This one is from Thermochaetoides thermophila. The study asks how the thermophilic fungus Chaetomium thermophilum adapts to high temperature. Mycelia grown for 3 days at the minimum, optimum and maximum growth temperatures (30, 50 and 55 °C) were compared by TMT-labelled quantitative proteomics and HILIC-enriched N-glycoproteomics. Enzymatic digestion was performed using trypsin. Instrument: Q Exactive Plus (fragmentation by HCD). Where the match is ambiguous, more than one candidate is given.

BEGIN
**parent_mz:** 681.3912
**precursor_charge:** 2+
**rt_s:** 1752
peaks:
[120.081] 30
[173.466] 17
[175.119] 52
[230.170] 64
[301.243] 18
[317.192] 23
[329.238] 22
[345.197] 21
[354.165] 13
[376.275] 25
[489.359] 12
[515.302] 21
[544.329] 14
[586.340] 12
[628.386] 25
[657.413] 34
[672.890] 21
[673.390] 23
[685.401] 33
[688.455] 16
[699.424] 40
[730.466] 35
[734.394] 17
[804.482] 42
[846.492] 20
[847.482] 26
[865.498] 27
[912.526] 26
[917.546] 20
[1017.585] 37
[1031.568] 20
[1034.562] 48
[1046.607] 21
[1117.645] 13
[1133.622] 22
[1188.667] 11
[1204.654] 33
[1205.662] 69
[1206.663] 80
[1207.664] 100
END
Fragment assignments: imm(F) (120.081), y1 (175.119), whole tag (230.170), b1 (345.197), b3 (515.302), b4 (628.386), b5 (699.424), y7 (734.394), b6 (846.492), y8 (847.482), y10 (1017.585), b8 (1031.568)
Leading candidate: [TMT6plex]-DGLLAFANVGR (confidence 99%)
Modifications: a TMT 6/10/11-plex tag on the N-terminus
Theoretical neutral mass: 1360.7666 Da
Mass error: +0.9 ppm
Matched intensity: 31%
Bonds covered: 7 of 10
Species: Chaetomium thermophilum